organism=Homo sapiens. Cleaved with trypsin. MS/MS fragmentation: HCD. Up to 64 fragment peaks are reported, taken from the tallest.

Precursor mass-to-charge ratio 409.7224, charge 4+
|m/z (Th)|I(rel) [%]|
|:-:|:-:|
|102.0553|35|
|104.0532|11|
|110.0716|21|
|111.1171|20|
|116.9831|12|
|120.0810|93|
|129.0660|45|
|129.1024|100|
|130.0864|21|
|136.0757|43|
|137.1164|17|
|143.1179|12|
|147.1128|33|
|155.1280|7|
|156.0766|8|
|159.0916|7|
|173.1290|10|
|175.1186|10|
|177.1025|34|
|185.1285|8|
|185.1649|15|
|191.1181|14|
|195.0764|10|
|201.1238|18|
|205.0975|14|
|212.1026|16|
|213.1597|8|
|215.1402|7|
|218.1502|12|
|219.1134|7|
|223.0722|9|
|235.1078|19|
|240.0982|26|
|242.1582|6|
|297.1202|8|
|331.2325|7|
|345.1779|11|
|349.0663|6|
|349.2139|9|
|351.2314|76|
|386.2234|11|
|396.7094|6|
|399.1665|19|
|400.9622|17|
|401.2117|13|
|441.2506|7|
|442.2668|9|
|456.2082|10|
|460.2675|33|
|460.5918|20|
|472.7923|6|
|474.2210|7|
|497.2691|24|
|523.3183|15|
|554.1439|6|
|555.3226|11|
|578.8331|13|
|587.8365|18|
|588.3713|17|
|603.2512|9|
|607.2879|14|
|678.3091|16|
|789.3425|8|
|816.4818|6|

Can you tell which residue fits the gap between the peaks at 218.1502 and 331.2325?
Observed difference: 113.0823. Matching residue: leucine or isoleucine (L/I). Residue mass: 113.0841.

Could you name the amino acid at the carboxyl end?
Lysine, symbol K.

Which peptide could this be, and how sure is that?
EQGFETKDIKEIAK (secure)

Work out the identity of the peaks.
  102.06 a1
  120.08 immonium F
  129.10 y1-H2O
  130.09 y1-NH3
  147.11 y1
  201.12 y2-NH3
  218.15 y2
  240.10 b2-H2O
  297.12 b3-H2O
  331.23 y3
  345.18 int(TKD)
  349.21 y9^3
  351.23 y6^2
  441.25 y11^3
  442.27 y4-H2O
  472.79 y8^2
  474.22 int(ETKD)
  523.32 y9^2
  578.83 y10-H2O^2
  587.84 y10^2
  588.37 y5
  816.48 y7

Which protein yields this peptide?
Adenosine kinase (ADK, P55263), residues 250 to 263.

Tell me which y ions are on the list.
y1, y2, y3, y5, y6, y7, y8, y9, y10 and y11.

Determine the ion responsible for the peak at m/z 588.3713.
Ion y5 is the peak at m/z 588.3713: the last 5 residues (KEIAK), charge 1+.